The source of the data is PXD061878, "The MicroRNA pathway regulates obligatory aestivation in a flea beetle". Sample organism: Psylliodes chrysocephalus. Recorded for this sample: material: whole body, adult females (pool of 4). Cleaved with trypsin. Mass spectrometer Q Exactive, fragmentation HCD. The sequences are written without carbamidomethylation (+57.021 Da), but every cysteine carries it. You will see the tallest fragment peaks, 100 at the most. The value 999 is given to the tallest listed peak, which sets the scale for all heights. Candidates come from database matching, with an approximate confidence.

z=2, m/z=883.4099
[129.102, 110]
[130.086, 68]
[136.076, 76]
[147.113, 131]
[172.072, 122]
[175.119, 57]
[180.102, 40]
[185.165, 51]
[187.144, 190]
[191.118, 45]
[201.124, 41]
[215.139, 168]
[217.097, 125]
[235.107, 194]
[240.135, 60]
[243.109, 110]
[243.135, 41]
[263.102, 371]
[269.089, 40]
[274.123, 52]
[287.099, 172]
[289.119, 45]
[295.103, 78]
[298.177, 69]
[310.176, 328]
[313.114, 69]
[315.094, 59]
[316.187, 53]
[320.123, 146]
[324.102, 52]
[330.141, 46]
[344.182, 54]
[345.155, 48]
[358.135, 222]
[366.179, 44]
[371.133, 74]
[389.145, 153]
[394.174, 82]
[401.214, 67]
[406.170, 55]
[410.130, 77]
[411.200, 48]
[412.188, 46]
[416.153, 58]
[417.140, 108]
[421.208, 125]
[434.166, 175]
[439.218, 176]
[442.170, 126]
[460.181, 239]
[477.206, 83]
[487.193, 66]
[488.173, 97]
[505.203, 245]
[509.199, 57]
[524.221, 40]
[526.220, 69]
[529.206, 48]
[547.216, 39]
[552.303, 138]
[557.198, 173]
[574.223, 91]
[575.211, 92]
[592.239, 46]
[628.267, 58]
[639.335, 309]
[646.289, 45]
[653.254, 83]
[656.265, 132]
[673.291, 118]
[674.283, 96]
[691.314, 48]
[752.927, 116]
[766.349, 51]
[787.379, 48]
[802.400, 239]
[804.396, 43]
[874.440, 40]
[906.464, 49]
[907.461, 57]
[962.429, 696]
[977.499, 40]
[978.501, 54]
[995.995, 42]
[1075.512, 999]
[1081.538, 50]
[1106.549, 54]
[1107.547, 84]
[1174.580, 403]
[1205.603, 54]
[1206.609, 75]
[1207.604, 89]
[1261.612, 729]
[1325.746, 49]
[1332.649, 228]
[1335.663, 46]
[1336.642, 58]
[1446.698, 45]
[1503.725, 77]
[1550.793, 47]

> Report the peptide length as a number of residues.
Residue count: 15.

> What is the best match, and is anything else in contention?
FDGNASVICYSLEYK
Assignment confidence: confident

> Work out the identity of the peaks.
147.113 [y1] | 310.176 [y2] | 439.218 [y3] | 552.303 [y4] | 639.335 [y5] | 802.400 [y6] | 962.429 [y7] | 1075.512 [y8] | 1174.580 [y9] | 1261.612 [y10] | 1332.649 [y11] | 1446.698 [y12] | 1503.725 [y13] | 263.102 [b2] | 320.123 [b3] | 434.166 [b4] | 505.203 [b5] | 592.239 [b6] | 129.102 [y1-H2O] | 130.086 [y1-NH3] | 421.208 [y3-H2O] | 416.153 [b4-H2O] | 417.140 [b4-NH3] | 487.193 [b5-H2O] | 488.173 [b5-NH3] | 574.223 [b6-H2O] | 575.211 [b6-NH3] | 673.291 [b7-H2O] | 674.283 [b7-NH3] | 235.107 [a2] | 406.170 [a4] | 477.206 [a5] | 172.072 [int. GN] | 201.124 [int. SL] | 215.139 [int. LE-CO] | 243.109 [int. GNA] | 243.135 [int. LE] | 274.123 [int. IC] | 287.099 [int. DGN] | 324.102 [int. CY] | 330.141 [int. GNAS] | 358.135 [int. DGNA] | 524.221 [int. ICYS] | 136.076 [Imm-Y]

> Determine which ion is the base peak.
The peak at m/z 1075.512 is y8: the last 8 residues (ICYSLEYK), charge 1+.